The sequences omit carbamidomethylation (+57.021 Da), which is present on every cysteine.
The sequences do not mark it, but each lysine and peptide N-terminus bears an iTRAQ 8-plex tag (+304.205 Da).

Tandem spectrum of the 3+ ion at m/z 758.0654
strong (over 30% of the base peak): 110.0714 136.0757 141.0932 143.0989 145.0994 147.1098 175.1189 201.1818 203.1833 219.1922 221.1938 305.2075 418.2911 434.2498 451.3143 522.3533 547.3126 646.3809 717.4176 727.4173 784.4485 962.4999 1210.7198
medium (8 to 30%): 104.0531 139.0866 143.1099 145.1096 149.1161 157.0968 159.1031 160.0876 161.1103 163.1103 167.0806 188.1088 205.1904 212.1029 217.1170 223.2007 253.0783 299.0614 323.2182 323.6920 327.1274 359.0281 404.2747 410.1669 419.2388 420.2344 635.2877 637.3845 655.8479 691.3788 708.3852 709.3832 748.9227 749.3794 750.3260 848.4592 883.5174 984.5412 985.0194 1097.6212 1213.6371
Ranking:
  NQVAMNPN(+0.98)NTVFDAK (50%)
  NQVAMNPNN(+0.98)TVFDAK (45%)
Labelled peaks, taking the likeliest candidate: 104.0531 = Imm-M | 327.1274 = int. NPN(+0.98) | 451.3143 = y1 | 522.3533 = y2 | 547.3126 = b2 | 637.3845 = y3 | 646.3809 = b3 | 655.8479 = y9^2 | 717.4176 = b4 | 784.4485 = y4 | 848.4592 = b5 | 883.5174 = y5 | 962.4999 = b6 | 1213.6371 = y8

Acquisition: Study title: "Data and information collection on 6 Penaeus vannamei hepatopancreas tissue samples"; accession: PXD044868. Sample source (organism): Penaeus vannamei. Conditions of this sample: material: hepatopancreas; treatment: white spot syndrome virus infection; time: 12 h post infection. The proteins were cleaved with trypsin. The instrument in this experiment was Q Exactive HF.